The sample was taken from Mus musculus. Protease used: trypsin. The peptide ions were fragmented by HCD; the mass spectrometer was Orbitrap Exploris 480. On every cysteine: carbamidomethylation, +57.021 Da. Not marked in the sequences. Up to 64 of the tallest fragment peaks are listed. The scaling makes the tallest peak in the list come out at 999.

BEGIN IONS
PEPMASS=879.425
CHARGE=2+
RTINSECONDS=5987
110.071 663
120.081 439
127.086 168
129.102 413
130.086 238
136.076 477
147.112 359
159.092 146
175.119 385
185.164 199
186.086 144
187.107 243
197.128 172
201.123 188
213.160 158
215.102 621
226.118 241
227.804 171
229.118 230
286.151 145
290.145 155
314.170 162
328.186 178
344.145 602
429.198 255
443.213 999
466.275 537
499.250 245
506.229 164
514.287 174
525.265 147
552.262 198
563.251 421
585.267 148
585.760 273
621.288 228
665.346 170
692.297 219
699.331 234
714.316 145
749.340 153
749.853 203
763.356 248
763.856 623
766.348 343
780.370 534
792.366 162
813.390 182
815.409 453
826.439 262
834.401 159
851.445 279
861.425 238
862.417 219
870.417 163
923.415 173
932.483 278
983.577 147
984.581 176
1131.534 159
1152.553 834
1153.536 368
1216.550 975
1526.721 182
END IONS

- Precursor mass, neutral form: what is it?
  1756.835 Da, calculated as (m/z − 1.00728) × 2.

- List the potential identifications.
  1) VDIDVPDVNVEGPDM[+15.9949]K, 90%

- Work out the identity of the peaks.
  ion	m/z
y1+	147.112
y4+	506.229
y5+	563.251
y6+	692.297
y11+	1216.550
b2+	215.102
b3+	328.186
b4+	443.213
y1-H2O+	129.102
y1-NH3+	130.086
y5-CH4SO+	499.250
y11-CH4SO+	1152.553
y14-H2O++	763.356
y14-NH3++	763.856
a2+	187.107
parent-H2O++	870.417
DID internal	344.145
PDVNV internal	525.265

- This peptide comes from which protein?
  AHNAK nucleoprotein (Ahnak, E9Q616), residues 4594 to 4609.

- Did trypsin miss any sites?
  None were missed.

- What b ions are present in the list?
  b2, b3 and b4.

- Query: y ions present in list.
  y1, y4, y5, y6 and y11.